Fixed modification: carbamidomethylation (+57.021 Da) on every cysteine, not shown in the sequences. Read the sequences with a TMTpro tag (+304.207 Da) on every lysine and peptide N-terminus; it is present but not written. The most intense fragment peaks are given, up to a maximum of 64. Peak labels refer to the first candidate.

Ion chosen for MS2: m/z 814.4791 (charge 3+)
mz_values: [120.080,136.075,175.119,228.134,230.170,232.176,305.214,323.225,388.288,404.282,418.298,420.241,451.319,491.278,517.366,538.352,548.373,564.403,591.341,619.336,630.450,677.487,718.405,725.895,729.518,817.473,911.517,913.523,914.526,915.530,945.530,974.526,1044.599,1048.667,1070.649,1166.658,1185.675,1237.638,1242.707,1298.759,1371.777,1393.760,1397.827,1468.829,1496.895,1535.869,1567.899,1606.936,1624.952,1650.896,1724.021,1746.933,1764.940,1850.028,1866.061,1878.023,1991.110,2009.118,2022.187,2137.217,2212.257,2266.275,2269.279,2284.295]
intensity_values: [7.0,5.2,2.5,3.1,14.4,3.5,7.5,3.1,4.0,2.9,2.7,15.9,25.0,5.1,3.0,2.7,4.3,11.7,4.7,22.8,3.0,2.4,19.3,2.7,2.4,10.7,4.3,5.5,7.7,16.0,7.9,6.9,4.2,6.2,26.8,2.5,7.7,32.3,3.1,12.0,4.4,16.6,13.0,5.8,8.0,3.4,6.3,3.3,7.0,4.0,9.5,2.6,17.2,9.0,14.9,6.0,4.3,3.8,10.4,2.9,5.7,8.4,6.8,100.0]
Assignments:
ion	m/z
y1	451.319
y2	564.403
y3	677.487
y7	1048.667
y8	1185.675
y9	1298.759
y10	1397.827
y11	1496.895
y12	1624.952
y13	1724.021
y16	2022.187
b1	420.241
b2	491.278
b3	619.336
b4	718.405
b5	817.473
b6	945.530
b7	1044.599
b10	1393.760
b13	1650.896
b14	1764.940
b15	1878.023
b16	1991.110
y12-H2O	1606.936
b14-H2O	1746.933
a3	591.341
a15	1850.028
internal QV	228.134
intact tag	305.214
Top hit: DAQVVQVVLDGLSNILK with a sodium ion in place of a proton (+21.982 Da) (unlocalised) (0.90)
Protein's organism: Mus musculus
Measured neutral mass: 2440.415 Da

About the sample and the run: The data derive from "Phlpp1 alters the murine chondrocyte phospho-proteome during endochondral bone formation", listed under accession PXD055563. The sample is from Mus musculus. Sample details: material: chondrocytes; extract: total protein (unenriched); fraction: 12. The peptides result from digestion with trypsin. Tandem mass spectra were obtained on Orbitrap Fusion Lumos.